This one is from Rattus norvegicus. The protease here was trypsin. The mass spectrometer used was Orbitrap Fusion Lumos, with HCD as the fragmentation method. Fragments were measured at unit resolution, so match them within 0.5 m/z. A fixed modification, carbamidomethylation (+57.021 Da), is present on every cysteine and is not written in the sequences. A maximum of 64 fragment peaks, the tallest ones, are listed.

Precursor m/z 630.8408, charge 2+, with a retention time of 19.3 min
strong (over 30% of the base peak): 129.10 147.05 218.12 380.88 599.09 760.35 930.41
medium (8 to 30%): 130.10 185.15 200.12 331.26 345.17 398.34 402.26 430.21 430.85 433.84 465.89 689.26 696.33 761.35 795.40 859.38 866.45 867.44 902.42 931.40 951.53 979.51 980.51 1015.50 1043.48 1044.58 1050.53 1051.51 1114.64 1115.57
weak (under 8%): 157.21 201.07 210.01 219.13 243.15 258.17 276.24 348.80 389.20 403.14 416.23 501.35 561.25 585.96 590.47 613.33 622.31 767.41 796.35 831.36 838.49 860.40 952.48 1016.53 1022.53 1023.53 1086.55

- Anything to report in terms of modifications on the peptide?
  Yes. Present: oxidation on M3.

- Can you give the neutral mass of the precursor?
  Multiplying (m/z − 1.00728) by 2 gives a neutral mass of 1259.667 Da.

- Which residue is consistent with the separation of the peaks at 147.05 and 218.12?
  Gap 71.07: alanine (A), residue mass 71.04.

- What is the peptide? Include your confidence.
  RAM[Oxidation]GEQAVALAK (99%)

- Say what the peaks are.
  {"147.05": "y1", "218.12": "y2", "331.26": "y3", "402.26": "y4", "501.35": "y5", "561.25": "b5", "689.26": "b6", "345.17": "b6^2+", "760.35": "b7", "380.88": "b7^2+", "859.38": "b8", "430.21": "b8^2+", "930.41": "b9", "465.89": "b9^2+", "1043.48": "b10", "1114.64": "b11", "210.01": "b2-H2O", "129.10": "a1", "831.36": "a8", "902.42": "a9", "200.12": "a2 or y2-H2O", "1015.50": "y10-H2O or a10", "403.14": "y4 M+1", "761.35": "b7 M+1", "860.40": "b8 M+1", "931.40": "b9 M+1", "1044.58": "b10 M+1", "1115.57": "b11 M+1"}

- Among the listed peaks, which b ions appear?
  b5, b6, b7, b8, b9, b10 and b11.